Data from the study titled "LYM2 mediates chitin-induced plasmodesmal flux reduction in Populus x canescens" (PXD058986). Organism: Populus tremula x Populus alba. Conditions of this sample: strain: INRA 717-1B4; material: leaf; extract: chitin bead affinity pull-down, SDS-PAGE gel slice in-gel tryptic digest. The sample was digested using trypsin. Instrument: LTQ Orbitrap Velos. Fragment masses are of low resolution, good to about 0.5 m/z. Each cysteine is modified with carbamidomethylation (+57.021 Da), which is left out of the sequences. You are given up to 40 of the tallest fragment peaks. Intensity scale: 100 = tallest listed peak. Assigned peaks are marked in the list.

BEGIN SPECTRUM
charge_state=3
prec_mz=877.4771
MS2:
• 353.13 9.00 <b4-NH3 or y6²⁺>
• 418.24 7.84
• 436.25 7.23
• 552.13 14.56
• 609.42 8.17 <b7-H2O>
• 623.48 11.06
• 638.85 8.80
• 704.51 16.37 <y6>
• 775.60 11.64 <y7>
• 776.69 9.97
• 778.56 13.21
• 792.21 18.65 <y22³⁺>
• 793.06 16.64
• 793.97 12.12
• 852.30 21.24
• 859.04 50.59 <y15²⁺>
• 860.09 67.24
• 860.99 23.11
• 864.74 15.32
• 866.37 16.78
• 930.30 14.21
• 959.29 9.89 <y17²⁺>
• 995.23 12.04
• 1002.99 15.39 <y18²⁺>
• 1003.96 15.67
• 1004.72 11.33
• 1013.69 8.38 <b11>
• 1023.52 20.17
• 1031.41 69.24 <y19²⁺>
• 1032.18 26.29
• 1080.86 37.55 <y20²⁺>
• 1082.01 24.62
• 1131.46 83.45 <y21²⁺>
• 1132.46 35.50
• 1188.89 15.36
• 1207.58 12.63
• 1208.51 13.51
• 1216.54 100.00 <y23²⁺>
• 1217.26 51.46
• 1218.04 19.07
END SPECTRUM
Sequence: AQGLTVGSSLVEEDKLDLATTLLEK 90%
Modified residues: none; Calculated monoisotopic mass: 2629.4062 Da; Error: +1.2 ppm; Bonds covered: 11 of 24; Source protein: Uncharacterized protein (D5086_016122, A0ACC4BTT6)